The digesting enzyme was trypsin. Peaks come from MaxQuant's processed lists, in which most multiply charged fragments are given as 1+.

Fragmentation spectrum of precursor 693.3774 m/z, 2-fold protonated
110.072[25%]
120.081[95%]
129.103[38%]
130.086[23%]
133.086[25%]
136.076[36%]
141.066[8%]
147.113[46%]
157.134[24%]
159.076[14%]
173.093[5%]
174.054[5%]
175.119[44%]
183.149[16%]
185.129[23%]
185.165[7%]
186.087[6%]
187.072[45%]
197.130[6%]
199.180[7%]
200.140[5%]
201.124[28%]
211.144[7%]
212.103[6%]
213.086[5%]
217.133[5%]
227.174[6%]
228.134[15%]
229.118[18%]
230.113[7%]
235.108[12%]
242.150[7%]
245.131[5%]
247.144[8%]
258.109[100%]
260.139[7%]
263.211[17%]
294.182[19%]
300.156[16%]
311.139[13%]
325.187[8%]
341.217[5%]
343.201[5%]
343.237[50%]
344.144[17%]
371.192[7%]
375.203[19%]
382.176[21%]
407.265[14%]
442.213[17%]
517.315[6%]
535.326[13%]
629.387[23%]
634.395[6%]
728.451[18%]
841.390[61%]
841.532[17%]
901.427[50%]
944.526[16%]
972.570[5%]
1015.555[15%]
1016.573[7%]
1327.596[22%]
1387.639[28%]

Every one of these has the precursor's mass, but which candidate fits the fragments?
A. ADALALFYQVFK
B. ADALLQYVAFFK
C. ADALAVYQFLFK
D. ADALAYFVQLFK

Candidate D. The b and y ion matches total 7 for A, 6 for B, 8 for C and 10 for D.

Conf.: 99%
Fragment ions:
  120.081 immonium F
  129.103 y1-H2O
  130.086 y1-NH3
  136.076 immonium Y
  147.113 y1
  159.076 a2
  187.072 b2
  230.113 a3
  258.109 b3
  294.182 y2
  300.156 int DAL
  341.217 int VQL
  343.201 a4
  371.192 b4
  375.203 int FVQ
  382.176 int AYF
  407.265 y3
  517.315 y4-H2O
  535.326 y4
  634.395 y5
  944.526 y7
  1015.555 y8